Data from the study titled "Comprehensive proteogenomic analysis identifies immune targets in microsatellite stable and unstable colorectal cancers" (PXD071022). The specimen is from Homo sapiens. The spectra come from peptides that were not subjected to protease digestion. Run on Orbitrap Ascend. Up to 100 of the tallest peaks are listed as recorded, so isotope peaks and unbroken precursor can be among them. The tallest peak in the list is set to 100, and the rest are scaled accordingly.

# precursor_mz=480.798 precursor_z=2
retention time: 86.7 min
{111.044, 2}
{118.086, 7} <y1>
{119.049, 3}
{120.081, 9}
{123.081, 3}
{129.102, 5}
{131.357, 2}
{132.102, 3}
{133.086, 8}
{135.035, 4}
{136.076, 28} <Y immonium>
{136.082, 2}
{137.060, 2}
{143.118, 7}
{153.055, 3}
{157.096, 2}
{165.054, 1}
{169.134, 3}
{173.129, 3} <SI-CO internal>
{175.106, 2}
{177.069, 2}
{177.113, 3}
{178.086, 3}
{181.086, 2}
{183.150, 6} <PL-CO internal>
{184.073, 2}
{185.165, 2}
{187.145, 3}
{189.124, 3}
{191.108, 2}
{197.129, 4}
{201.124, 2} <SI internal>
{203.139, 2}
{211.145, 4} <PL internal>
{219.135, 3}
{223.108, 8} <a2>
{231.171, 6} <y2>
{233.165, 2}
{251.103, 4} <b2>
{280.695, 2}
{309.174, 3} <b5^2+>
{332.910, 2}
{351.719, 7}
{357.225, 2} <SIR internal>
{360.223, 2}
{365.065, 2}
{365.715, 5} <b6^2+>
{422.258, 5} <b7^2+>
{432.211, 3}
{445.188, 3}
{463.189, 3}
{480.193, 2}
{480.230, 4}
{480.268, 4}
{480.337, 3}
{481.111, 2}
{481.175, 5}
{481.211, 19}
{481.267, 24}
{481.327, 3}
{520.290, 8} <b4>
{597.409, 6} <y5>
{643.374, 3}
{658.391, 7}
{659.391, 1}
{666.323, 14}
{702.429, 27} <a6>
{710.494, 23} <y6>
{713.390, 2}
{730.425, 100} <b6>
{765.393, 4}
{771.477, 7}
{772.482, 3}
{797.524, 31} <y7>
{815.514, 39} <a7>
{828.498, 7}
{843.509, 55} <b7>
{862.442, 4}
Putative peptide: YSIRPLIV (prob. 99%)
Molecular formula: C46H77N11O11
Monoisotopic mass: 959.5804 Da
Bonds covered: 7 of 7
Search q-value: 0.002
Organism: Homo sapiens